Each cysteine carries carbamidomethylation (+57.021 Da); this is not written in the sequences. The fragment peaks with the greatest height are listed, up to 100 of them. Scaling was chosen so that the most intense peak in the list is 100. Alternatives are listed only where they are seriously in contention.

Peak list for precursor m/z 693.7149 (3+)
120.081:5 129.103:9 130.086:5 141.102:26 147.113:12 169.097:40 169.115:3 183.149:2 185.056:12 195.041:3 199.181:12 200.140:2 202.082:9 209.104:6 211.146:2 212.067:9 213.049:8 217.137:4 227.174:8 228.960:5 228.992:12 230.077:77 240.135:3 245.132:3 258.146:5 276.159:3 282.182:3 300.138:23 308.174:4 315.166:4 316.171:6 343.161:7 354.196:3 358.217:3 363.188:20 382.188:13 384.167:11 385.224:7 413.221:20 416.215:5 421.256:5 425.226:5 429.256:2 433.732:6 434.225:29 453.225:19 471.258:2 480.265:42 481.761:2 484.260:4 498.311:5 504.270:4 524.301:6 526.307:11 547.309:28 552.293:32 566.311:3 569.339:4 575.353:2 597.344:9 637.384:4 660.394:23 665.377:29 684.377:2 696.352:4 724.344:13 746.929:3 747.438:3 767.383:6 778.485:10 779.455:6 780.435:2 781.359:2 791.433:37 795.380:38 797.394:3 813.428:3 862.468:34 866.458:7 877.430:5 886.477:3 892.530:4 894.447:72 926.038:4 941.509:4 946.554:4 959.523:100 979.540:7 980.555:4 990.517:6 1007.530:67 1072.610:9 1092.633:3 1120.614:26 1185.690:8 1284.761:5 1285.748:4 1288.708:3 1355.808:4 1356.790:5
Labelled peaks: 147.11 y1, 276.16 y2, 363.19 y3, 434.23 y4, 547.31 y5, 660.39 y6, 791.43 y7, 862.47 y8, 959.52 y9, 480.27 y9++, 1072.61 y10, 1185.69 y11, 1284.76 y12, 1355.81 y13, 746.93 y14++, 230.08 b2, 343.16 b3, 724.34 b6, 795.38 b7, 894.45 b8, 1007.53 b9, 504.27 b9++, 1120.61 b10, 1288.71 b12, 129.10 y1-H2O, 130.09 y1-NH3, 258.15 y2-H2O, 416.22 y4-H2O, 209.10 y4-NH3++, 941.51 y9-H2O, 471.26 y9-H2O++, 212.07 b2-H2O, 213.05 b2-NH3, 552.29 b10-NH3++, 202.08 a2, 315.17 a3, 767.38 a7, 866.46 a8, 979.54 a9, 141.10 internal PA-CO, 169.10 internal PA, 183.15 internal IP-CO, 199.18 internal IL-CO, 211.15 internal IP, 217.14 internal ML-CO, 227.17 internal IL, 245.13 internal ML, 282.18 internal LPA, 300.14 internal PAM, 308.17 internal HAV, 316.17 internal AML, 358.22 internal MLL, 382.19 internal PFH, 413.22 internal LPAM, 421.26 internal HAVI, 429.26 internal AMLL, 453.23 internal PFHA, 526.31 internal PAMLL, 597.34 internal PAMLLA, 665.38 internal PFHAVI, 120.08 imm F
ID: DNIPFHAVILPAMLLASEK (prob. 0.99)
Modifications: none | Molecular formula: C96H155N23O26S | Precursor error: -0.3 ppm | Intensity explained: 85% | Bond coverage: 16 of 18 | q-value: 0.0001 | Precursor neutral mass: 2078.123 Da

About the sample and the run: Proteolysis: trypsin. How were the spectra acquired? On Orbitrap Exploris 480, using HCD.